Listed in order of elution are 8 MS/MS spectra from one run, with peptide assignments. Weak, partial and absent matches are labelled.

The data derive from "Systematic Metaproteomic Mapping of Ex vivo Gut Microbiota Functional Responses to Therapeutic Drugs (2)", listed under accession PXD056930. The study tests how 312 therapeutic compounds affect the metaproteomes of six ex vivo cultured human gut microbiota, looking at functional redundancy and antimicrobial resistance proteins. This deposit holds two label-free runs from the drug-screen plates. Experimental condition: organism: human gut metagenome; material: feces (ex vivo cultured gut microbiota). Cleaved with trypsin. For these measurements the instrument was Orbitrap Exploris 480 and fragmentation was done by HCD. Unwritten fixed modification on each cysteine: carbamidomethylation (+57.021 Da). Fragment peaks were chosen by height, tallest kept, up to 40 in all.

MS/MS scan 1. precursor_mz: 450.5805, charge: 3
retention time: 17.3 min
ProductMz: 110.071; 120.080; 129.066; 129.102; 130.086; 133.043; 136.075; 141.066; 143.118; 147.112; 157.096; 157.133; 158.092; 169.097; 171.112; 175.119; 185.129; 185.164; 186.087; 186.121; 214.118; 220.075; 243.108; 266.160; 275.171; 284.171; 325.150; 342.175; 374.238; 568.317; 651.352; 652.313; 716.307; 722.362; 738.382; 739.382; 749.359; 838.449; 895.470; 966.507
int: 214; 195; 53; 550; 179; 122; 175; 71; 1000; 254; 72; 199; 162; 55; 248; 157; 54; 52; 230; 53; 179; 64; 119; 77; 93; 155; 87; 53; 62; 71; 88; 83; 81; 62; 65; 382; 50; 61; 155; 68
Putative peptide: GIVNAGVGNGNIHK
P(correct): 99%
Molecular formula: C57H96N20O18 | Calculated monoisotopic mass: 1348.7211 Da | Precursor error: -1.1 ppm | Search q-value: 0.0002 | Measured neutral mass: 1348.720 Da
Peak annotations: [(147.112, "y1"), (284.171, "y2"), (568.317, "y5"), (739.382, "y7"), (838.449, "y8"), (895.470, "y9"), (966.507, "y10"), (171.112, "b2"), (129.102, "y1-18"), (130.086, "y1-17"), (266.160, "y2-18"), (722.362, "y7-17"), (143.118, "a2"), (129.066, "internal AG"), (157.096, "internal GV"), (158.092, "internal NA-28"), (186.087, "internal NA"), (186.121, "internal VN-28"), (214.118, "internal VN"), (243.108, "internal NAG"), (342.175, "internal VNAG"), (110.071, "immonium H")]

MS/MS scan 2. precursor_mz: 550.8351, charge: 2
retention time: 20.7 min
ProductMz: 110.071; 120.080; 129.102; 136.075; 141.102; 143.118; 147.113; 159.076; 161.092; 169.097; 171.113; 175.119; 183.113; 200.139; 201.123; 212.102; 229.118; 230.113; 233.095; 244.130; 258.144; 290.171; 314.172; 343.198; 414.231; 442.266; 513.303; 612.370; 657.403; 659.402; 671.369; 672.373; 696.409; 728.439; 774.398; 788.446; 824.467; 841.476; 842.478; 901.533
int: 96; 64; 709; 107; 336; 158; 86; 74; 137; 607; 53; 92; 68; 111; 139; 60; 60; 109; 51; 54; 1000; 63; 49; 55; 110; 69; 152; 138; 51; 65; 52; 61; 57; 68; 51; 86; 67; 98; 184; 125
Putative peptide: AKLEALGATVK
P(correct): 90%
Molecular formula: C49H89N13O15 | Calculated monoisotopic mass: 1099.6601 Da | Precursor error: -4.1 ppm | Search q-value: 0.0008 | Measured neutral mass: 1099.656 Da
Peak annotations: [(147.113, "y1"), (659.402, "y7"), (788.446, "y8"), (901.533, "y9"), (200.139, "b2"), (442.266, "b4"), (513.303, "b5"), (129.102, "y1-18"), (183.113, "b2-17")]

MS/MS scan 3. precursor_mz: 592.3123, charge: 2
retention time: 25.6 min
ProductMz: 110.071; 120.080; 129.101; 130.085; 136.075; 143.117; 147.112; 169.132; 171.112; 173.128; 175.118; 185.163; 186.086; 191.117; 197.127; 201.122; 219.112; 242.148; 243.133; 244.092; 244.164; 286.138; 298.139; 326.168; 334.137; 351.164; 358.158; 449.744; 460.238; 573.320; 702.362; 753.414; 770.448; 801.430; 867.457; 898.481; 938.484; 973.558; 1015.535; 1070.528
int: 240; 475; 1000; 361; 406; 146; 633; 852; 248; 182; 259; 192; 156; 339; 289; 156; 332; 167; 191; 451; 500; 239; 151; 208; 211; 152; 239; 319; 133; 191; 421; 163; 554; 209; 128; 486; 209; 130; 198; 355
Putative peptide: IGDPVELSEPK
P(correct): 99%
Molecular formula: C52H86N12O19 | Calculated monoisotopic mass: 1182.6132 Da | Precursor error: -2.7 ppm | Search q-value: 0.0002 | Measured neutral mass: 1182.610 Da
Peak annotations: [(147.112, "y1"), (244.164, "y2"), (460.238, "y4"), (573.320, "y5"), (702.362, "y6"), (801.430, "y7"), (898.481, "y8"), (449.744, "y8^2+"), (1070.528, "y10"), (171.112, "b2"), (286.138, "b3"), (129.101, "y1-18"), (130.085, "y1-17"), (143.117, "a2"), (326.168, "internal PVE")]

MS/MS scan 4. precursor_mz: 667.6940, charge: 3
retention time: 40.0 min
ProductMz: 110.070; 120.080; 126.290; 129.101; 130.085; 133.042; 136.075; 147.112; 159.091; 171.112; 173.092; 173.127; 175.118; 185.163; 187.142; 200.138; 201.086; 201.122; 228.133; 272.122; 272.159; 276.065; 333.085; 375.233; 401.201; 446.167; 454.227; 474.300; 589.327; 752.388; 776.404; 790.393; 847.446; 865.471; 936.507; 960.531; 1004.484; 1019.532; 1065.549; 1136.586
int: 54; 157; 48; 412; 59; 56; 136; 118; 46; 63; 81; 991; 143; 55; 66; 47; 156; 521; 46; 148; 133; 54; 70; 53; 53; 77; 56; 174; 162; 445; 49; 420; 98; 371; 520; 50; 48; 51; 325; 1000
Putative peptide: KLMANIEAALEKGDVEAAK
P(correct): 60%
Measured neutral mass: 2000.060 Da
Peak annotations: [(147.112, "y1"), (129.101, "y1-18"), (130.085, "y1-17"), (200.138, "y2-18"), (201.122, "y2-17"), (272.159, "y3-17"), (401.201, "y4-17")]

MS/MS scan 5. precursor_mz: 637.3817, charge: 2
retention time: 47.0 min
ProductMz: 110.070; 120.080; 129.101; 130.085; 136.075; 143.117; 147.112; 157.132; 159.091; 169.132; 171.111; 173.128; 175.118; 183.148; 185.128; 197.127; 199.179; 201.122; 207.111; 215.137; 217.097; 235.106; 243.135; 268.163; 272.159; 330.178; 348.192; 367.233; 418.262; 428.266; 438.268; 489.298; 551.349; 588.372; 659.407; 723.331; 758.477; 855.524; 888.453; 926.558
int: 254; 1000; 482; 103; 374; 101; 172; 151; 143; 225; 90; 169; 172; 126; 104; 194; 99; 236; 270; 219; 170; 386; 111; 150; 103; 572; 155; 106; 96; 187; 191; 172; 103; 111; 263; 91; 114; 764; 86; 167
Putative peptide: FSLAPVAVALSAK
P(correct): 99%
Molecular formula: C60H100N14O16 | Calculated monoisotopic mass: 1272.7442 Da | Precursor error: +3.7 ppm | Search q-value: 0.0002 | Measured neutral mass: 1272.749 Da
Peak annotations: [(147.112, "y1"), (418.262, "y4"), (489.298, "y5"), (588.372, "y6"), (659.407, "y7"), (758.477, "y8"), (855.524, "y9"), (428.266, "y9^2+"), (926.558, "y10"), (235.106, "b2"), (348.192, "b3"), (129.101, "y1-18"), (130.085, "y1-17"), (201.122, "y2-17"), (217.097, "b2-18"), (330.178, "b3-18"), (207.111, "a2"), (143.117, "internal VA-28"), (157.132, "internal LA-28"), (169.132, "internal PV-28"), (171.111, "internal VA"), (185.128, "internal LA"), (197.127, "internal PV"), (268.163, "internal APV"), (272.159, "internal SLA"), (367.233, "internal PVAV"), (438.268, "internal PVAVA"), (551.349, "internal PVAVAL"), (120.080, "immonium F")]

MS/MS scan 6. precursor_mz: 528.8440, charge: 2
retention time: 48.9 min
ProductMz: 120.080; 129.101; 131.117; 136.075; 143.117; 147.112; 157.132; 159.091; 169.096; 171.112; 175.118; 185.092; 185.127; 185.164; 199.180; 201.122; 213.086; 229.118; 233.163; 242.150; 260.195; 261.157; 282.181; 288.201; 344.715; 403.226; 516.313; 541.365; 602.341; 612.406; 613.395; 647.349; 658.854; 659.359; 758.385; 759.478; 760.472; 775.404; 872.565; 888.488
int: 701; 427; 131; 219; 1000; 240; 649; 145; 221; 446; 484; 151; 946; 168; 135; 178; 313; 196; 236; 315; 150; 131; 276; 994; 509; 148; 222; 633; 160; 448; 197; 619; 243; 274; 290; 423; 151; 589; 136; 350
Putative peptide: LALFAPALLK
P(correct): 99%
Molecular formula: C53H89N11O11 | Calculated monoisotopic mass: 1055.6743 Da | Precursor error: -0.8 ppm | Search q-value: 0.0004 | Measured neutral mass: 1055.673 Da
Peak annotations: [(147.112, "y1"), (260.195, "y2"), (541.365, "y5"), (612.406, "y6"), (759.478, "y7"), (872.565, "y8"), (185.127, "b2"), (516.313, "b5"), (129.101, "y1-18"), (157.132, "a2"), (282.181, "internal PAL"), (120.080, "immonium F")]
Probably mixed in: GIIQMLDLR/2 at m/z 529.81, with b2 171.112, y1 175.118, y2 288.201, y3 403.226, y5 647.349, y6 775.404, y7 888.488

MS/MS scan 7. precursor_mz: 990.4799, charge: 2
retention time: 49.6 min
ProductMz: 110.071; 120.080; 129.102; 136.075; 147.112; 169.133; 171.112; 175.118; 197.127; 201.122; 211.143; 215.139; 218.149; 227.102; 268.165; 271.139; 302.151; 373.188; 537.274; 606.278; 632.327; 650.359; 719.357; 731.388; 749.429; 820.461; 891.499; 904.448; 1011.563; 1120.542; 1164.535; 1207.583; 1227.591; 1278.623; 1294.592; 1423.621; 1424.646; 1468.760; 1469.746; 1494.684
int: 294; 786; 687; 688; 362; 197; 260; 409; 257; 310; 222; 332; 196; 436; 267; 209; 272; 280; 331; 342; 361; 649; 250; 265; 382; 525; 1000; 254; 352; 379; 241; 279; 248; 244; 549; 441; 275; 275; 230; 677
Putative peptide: GLMALAESSGCALLGGDTTR
P(correct): 99%
Molecular formula: C80H138N24O30S2 | Calculated monoisotopic mass: 1978.9452 Da | Precursor error: +0.0 ppm | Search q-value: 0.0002 | Measured neutral mass: 1978.945 Da
Peak annotations: [(175.118, "y1"), (606.278, "y6"), (719.357, "y7"), (1120.542, "y11"), (1207.583, "y12"), (1294.592, "y13"), (1423.621, "y14"), (1494.684, "y15"), (171.112, "b2"), (302.151, "b3"), (373.188, "b4")]

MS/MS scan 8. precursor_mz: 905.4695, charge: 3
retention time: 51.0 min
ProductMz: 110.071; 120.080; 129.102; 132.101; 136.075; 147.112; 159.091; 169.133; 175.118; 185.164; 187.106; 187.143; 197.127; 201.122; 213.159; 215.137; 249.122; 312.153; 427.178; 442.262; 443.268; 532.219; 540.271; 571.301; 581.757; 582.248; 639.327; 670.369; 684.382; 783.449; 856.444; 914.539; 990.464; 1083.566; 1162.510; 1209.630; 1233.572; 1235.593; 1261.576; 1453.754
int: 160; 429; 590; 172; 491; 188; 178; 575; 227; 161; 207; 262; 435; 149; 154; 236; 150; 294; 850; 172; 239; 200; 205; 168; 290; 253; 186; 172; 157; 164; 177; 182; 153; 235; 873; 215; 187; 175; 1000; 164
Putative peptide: VPTSTHGFYGDVPVDDIVIEKAEIL
P(correct): 90%
Molecular formula: C124H192N28O40 | Calculated monoisotopic mass: 2713.3851 Da | Precursor error: +0.6 ppm | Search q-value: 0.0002 | Measured neutral mass: 2713.387 Da
Peak annotations: [(132.101, "y1"), (197.127, "b2"), (990.464, "b9"), (1162.510, "b11"), (581.757, "b11^2+"), (1261.576, "b12"), (1235.593, "b23^2+"), (684.382, "y6-18"), (670.369, "y12-17^2+"), (169.133, "a2"), (185.164, "internal IV-28"), (213.159, "internal IV"), (312.153, "internal DVP"), (427.178, "internal PVDD"), (442.262, "internal IEKA"), (639.327, "internal PVDDIV"), (110.071, "immonium H"), (120.080, "immonium F"), (136.075, "immonium Y")]